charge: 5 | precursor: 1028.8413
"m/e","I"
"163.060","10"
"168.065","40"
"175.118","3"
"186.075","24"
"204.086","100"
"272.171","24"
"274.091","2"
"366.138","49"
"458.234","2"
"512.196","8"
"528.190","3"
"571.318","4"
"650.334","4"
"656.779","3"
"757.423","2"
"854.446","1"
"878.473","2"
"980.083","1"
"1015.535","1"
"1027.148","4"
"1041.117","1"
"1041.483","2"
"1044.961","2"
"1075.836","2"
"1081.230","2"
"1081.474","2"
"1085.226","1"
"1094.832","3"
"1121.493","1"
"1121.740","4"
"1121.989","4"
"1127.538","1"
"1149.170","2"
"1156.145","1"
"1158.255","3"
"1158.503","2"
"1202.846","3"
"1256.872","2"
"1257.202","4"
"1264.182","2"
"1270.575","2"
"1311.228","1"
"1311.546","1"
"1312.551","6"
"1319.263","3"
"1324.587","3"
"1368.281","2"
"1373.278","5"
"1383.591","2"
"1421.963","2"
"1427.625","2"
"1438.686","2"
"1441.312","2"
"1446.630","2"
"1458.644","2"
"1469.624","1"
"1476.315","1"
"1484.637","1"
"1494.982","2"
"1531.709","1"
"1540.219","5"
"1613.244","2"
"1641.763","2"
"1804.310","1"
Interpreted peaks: [(650.334, "y6"), (1312.551, "y12"), (656.779, "y12 2+"), (1383.591, "y13"), (1484.637, "y14"), (878.473, "b9"), (168.065, "HexNAc-2H2O"), (186.075, "HexNAc-H2O"), (204.086, "HexNAc"), (366.138, "HexHexNAc"), (512.196, "HexHexNAcFuc"), (528.190, "Hex2HexNAc"), (1027.148, "Y1 3+"), (1075.836, "Y1+Fuc 3+"), (1094.832, "Y2 3+"), (1438.686, "Y0 2+"), (1540.219, "Y1 2+"), (1613.244, "Y1+Fuc 2+"), (1641.763, "Y2 2+")]
What it could be: {"AEIHGGSLINLTWTAPGDDYDHGTAHK plus an N-glycan near 2264 Da; its composition is open": "probable, 90%"}

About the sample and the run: Digested with trypsin. MS/MS fragmentation: HCD.